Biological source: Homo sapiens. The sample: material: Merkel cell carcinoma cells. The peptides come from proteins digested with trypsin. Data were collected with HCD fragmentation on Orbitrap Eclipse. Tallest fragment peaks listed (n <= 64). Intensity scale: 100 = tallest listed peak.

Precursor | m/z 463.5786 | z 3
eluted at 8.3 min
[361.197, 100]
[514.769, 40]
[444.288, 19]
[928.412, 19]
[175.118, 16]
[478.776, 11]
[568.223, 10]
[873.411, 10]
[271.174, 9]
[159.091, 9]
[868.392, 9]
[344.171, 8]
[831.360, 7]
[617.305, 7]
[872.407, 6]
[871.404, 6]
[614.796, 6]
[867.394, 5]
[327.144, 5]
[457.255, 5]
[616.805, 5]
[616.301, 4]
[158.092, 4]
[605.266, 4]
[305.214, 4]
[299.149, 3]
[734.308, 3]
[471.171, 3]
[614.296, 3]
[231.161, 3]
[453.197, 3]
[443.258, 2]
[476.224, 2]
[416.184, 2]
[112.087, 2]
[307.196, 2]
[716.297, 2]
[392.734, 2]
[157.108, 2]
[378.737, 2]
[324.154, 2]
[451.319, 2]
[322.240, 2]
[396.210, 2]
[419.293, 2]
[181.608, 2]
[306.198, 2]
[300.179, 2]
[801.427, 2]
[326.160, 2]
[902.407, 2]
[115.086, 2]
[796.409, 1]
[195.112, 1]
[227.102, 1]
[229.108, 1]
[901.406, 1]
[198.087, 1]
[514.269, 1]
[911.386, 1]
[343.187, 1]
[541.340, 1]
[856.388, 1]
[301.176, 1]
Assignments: y1 = 175.118, y2 = 361.197, y3 = 476.224, y4 = 605.266, y5 = 734.308, y6 = 831.360, y6 2+ = 416.184, y7 = 928.412, b1 2+ = 231.161, b4 2+ = 392.734, b5 2+ = 457.255, b6 2+ = 514.769, y1-H2O = 157.108, y1-NH3 = 158.092, y2-H2O = 343.187, y2-NH3 = 344.171, y5-H2O = 716.297, y7-NH3 = 911.386, b2-NH3 = 541.340, b2-NH3 2+ = 271.174, internal-PP = 195.112, internal-PE = 227.102, internal-PPE = 324.154, internal-PPEE = 453.197, internal-PEED = 471.171, internal-PPEED = 568.223, immonium R-NH3 = 112.087, immonium W = 159.091, intact tag = 305.214
Candidate: (tmtpro)-RPPEEDWR (confidence 99%)
Chemical formula: C55[13C]7H94N16[15N]2O18
Precursor mass error: -2.1 ppm
Explained intensity: 67%
Protein: RNA-binding protein 12B (RBM12B, Q8IXT5)
Location: 669-676
Measured neutral mass: 1387.714 Da
Order not fixed by the main ion series: none